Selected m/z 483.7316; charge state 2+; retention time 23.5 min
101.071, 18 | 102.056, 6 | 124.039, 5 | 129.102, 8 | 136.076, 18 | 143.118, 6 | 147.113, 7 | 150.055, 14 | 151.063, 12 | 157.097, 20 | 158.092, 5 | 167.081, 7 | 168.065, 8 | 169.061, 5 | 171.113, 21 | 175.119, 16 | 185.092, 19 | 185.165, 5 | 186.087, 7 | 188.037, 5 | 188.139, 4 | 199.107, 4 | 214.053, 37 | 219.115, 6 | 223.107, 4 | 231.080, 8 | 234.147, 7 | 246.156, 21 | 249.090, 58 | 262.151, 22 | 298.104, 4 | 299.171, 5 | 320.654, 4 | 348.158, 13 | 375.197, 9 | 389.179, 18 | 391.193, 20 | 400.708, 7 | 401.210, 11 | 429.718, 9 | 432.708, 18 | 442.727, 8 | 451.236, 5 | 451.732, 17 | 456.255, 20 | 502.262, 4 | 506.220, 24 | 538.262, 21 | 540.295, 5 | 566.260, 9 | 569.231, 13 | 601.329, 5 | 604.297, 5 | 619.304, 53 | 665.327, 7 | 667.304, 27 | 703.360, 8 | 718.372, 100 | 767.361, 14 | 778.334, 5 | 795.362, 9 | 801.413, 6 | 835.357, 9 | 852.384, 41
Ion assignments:
- y6, 718.37
- b2, 249.09
- y5, 619.30
- y4, 506.22
- y2, 262.15
- y3, 391.19
- b2-CH4SO, 185.09
- precursor-CH4SO++, 451.73
- y1, 175.12
- b3, 348.16
- b2-H2O, 231.08
- E immonium, 102.06
- y7-CH4SO, 801.41
- y1-NH3, 158.09
Best hit: TM[+15.9949]VLDESR 0.99
PTMs: oxidation on M2
Chemical formula: C38H67N11O16S
Precursor error: -0.2 ppm
Intensity explained: 40%
Bonds covered: 6 of 7
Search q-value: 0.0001
Protein match: ACT domain-containing protein (AXG93_3491s1010, A0A176VPN1)
Protein positions: 621-628
Observed mass: 965.449 Da

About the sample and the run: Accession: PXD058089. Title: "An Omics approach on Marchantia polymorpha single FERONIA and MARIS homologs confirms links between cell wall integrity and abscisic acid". Sample species: Marchantia polymorpha. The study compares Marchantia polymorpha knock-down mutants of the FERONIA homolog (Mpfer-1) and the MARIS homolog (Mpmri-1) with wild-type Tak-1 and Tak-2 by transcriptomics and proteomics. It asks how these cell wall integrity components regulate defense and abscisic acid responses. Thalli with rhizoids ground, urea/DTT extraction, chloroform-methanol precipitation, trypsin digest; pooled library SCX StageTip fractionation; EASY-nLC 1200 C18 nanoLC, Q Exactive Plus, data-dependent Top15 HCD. Digest: trypsin. Mass spectrometer: Q Exactive Plus. Fragmentation method: HCD.